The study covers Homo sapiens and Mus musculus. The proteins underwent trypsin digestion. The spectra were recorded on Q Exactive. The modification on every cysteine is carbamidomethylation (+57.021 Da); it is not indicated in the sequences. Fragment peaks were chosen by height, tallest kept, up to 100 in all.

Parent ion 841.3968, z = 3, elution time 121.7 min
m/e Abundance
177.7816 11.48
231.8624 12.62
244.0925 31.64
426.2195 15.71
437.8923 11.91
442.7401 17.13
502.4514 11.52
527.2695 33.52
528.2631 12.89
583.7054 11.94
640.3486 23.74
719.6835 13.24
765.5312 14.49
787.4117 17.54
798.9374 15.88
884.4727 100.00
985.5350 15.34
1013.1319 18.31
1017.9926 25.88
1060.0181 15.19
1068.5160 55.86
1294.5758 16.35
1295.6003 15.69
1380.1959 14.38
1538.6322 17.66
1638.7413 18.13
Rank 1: (+42.01)-TDQTYCDRLVQDTPFLTGHGR (0.99)
PTMs: acetylation on the N-terminus
Elemental formula: C107H164N32O37S
Error: +1.2 ppm
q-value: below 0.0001
From protein: Caspase recruitment domain-containing protein 19 (CARD19, Q96LW7)
Position in protein: 2-22
Protein's organism: Homo sapiens
Measured neutral mass: 2521.169 Da
Residues the ladder does not order: T1-Q3, Y5-D7, R8-V10, Q11-D12, G18-R21
Peaks accounted for:
ion	m/z
y4+	426.2195
y5+	527.2695
y6+	640.3486
y7+	787.4117
y8+	884.4727
y8++	442.7401
y9+	985.5350
y14++	798.9374
y17++	1017.9926
y18++	1068.5160
b10+	1294.5758
y18-NH3++	1060.0181
internal-DQ	244.0925